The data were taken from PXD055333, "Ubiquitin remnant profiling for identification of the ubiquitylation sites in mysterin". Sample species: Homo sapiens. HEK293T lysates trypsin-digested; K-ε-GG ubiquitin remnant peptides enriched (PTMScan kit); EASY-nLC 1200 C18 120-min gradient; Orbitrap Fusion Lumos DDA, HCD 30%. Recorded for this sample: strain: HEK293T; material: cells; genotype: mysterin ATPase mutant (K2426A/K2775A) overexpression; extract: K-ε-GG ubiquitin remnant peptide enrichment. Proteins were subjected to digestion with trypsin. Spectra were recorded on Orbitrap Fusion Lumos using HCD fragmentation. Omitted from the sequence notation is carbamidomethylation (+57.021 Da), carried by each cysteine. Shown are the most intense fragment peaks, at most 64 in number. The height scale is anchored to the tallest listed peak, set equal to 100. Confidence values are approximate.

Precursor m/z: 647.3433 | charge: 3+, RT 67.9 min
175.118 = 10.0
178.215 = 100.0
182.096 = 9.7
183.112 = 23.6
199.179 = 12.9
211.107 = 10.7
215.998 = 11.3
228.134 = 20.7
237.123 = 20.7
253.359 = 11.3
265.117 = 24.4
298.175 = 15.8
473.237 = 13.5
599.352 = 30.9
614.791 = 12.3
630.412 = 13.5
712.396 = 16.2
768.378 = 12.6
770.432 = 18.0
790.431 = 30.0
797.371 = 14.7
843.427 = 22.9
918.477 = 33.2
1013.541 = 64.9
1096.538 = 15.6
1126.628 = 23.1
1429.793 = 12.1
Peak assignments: b_2-NH3 (211.107); b_2 (228.134); y_3++ (237.123); int(PSL) (298.175); y_3 (473.237); y_11++ (712.396); b_8-NH3 (797.371); y_5 (843.427); y_7 (1013.541); y_8 (1126.628)
Rank 1: LNSSDPSLIGLK[GG]QYYK (very likely)
Mods: a diglycine remnant of ubiquitin on K12 | Elemental formula: C87H138N22O28 | Calculated mass: 1939.0051 Da | Bond coverage: 6 of 15 | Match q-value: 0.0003 | Stretches of unproven order: L1-N2, S3-D5, P6-L8, G10-L11, K12-Q13, Y14-K16